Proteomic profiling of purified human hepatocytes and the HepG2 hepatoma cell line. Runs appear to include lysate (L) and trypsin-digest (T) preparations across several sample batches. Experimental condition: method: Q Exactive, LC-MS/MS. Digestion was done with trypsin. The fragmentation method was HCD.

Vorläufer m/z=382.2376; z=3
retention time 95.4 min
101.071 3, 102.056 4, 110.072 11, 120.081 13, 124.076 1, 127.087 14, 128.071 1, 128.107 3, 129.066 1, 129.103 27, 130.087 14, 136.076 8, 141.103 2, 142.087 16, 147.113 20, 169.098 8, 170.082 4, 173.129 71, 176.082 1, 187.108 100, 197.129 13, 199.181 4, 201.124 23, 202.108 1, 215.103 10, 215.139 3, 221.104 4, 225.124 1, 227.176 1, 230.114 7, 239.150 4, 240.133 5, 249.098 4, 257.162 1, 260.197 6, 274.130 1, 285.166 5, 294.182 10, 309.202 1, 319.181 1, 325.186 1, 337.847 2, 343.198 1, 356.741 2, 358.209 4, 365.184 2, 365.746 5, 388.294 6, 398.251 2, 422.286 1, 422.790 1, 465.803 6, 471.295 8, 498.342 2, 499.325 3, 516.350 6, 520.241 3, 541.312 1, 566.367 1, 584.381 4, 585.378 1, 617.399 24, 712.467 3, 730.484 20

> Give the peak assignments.
y(1) +K = 147.113, y(2) +L = 260.197, y(3) +K = 388.294, y(4) +Q = 516.350, y(5) +T = 617.399, y(5)²⁺ = 309.202, y(6) +L = 730.484, y(6)²⁺ = 365.746, y(7)²⁺ +L = 422.286, y(8)²⁺ +S = 465.803, b(2) +DV = 215.103, y(1)-H2O = 129.103, y(1)-NH3 = 130.087, y(4)-H2O = 498.342, y(4)-NH3 = 499.325, y(6)-H2O = 712.467, y(6)-H2O²⁺ = 356.741, a(2) = 187.108, int(SL-CO) = 173.129, int(LT-H2O) = 197.129, int(LL-CO) = 199.181, int(SL) = 201.124, int(LT) = 215.139, int(LL) = 227.176, int(TQ) = 230.114, int(QK) = 257.162, int(LTQ-H2O) = 325.186, int(LTQ) = 343.198, int(TQK) = 358.209, int(LTQK) = 471.295, immonium Q = 101.071

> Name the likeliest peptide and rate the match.
DVSLLTQKLK
P(correct): 99%